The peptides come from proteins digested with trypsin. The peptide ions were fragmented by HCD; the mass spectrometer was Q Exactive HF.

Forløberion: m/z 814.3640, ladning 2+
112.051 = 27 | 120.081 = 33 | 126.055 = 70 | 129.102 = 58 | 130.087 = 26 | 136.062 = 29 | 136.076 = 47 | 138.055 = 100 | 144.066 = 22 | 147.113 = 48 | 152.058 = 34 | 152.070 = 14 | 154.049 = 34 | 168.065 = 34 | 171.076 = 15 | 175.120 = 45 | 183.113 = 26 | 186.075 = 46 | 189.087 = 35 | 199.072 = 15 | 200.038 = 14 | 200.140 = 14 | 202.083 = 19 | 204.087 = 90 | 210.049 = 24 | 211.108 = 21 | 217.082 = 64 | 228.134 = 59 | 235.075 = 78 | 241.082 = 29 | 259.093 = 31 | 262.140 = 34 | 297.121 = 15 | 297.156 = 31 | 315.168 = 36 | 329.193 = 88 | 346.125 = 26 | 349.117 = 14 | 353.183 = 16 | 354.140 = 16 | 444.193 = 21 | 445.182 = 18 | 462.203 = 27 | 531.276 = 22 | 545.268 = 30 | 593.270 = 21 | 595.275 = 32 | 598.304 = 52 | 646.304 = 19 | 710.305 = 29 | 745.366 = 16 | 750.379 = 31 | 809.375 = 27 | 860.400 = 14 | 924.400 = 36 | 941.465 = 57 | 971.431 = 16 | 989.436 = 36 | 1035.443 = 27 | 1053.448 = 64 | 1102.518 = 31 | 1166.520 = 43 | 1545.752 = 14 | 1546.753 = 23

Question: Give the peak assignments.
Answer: [(129.10, "y1-H2O"), (130.09, "y1-NH3"), (147.11, "y1"), (200.14, "a2"), (211.11, "b2-NH3"), (228.13, "b2"), (262.14, "y2"), (297.16, "b3-H2O"), (315.17, "b3"), (349.12, "NSM[+15.9949] internal"), (444.19, "b4-H2O"), (445.18, "b4-NH3"), (462.20, "b4"), (531.28, "y5-CH4SO"), (595.28, "y5"), (646.30, "y6-CH4SO"), (710.31, "y6"), (809.38, "y7"), (860.40, "y8-CH4SO"), (924.40, "y8"), (1035.44, "y9-H2O"), (1053.45, "y9"), (1166.52, "y10")]

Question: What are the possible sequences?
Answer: LNSM[+15.9949]IEDVDSM[+15.9949]VDK
Est. probability: 0.99
Also possible: none

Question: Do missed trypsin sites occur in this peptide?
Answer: Zero missed sites.